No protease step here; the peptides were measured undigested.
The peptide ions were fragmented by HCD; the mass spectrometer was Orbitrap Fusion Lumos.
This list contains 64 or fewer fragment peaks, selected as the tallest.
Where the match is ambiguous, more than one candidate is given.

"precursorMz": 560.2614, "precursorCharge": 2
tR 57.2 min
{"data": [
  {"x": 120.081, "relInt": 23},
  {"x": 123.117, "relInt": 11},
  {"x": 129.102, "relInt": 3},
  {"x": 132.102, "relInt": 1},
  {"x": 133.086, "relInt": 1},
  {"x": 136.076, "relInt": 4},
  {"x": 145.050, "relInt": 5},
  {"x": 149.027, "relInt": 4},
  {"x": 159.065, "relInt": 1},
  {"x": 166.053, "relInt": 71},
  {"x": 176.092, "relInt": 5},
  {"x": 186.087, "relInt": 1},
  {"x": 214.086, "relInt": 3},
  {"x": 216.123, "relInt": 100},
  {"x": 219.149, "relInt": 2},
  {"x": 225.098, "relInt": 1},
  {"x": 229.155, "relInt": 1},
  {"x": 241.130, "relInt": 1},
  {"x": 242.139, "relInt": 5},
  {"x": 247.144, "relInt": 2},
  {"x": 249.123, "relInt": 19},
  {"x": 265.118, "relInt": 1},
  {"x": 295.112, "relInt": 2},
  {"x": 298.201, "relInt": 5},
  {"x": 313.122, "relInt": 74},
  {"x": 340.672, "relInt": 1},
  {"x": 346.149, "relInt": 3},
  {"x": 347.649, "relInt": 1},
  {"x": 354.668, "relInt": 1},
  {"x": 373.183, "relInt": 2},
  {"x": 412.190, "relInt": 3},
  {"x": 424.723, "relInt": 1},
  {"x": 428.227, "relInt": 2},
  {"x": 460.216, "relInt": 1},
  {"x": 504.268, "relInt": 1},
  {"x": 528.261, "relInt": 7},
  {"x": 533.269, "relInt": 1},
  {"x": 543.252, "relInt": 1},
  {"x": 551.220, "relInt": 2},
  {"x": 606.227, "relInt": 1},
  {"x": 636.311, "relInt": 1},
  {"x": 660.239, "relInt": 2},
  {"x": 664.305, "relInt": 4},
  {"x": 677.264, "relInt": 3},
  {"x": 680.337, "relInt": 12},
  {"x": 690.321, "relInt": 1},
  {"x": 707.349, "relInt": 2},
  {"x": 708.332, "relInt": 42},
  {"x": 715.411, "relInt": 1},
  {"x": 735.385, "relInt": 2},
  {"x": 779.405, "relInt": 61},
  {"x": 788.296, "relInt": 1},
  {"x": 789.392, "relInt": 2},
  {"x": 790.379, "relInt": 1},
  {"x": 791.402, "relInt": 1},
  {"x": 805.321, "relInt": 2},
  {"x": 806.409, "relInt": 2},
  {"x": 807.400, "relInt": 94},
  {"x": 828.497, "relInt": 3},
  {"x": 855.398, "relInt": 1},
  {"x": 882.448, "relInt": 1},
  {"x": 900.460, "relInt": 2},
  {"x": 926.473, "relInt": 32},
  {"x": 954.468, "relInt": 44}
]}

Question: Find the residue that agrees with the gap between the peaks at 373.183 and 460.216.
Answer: The difference is 87.033, which corresponds to serine (S), residue mass 87.032.

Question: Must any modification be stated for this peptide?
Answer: Yes. Reportable: oxidation on M9.

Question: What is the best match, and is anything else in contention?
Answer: TRDSTFVFM(+15.99) (99%)

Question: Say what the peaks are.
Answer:
y1	166.05
y2	313.12
y3	412.19
b3	373.18
b4	460.22
b6	708.33
b6++	354.67
b7	807.40
b8	954.47
y2-CH4SO	249.12
y2-H2O	295.11
b2-NH3	241.13
b5-H2O	543.25
b6-H2O	690.32
b7-H2O	789.39
b7-NH3	790.38
a6	680.34
a7	779.41
a8	926.47
p-CH4SO++	528.26
internal FV-CO	219.15
internal FV	247.14
immonium F	120.08